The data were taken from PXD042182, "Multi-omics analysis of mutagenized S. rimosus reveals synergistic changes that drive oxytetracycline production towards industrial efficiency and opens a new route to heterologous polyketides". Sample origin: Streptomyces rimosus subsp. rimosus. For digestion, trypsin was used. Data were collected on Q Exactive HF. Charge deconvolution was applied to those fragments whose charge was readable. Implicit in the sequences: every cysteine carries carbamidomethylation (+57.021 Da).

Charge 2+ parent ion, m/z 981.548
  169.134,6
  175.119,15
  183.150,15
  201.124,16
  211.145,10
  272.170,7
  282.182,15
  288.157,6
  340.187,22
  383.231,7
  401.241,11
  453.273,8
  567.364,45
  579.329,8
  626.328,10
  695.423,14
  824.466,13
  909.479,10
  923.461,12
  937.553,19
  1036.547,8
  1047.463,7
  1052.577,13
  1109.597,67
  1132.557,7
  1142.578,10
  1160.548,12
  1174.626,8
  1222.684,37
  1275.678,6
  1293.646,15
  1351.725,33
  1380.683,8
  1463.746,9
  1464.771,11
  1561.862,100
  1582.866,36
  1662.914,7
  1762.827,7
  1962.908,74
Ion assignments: 175.119: y1 +R, 567.364: y5, 695.423: y6 +Q, 824.466: y7 +E, 937.553: y8 +L, 1052.577: y9 +D, 1109.597: y10 +G, 1222.684: y11 +I, 1351.725: y12 +E, 1561.862: y14 +PI, 1662.914: y15 +T, 201.124: b2 +LS, 401.241: b4 +VT, 282.182: b3-H2O, 383.231: b4-H2O, 183.150: internal PI-CO, 211.145: internal PI, 288.157: internal SVT, 340.187: internal PIE, 453.273: internal PIEI
Peptide candidates:
- LSVTPIEIGDLEQPPVVR: almost certain
Mods: none; Elemental formula: C88H148N22O28; Backbone bonds with an ion: 12 of 17; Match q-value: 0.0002; Measured neutral mass: 1961.081 Da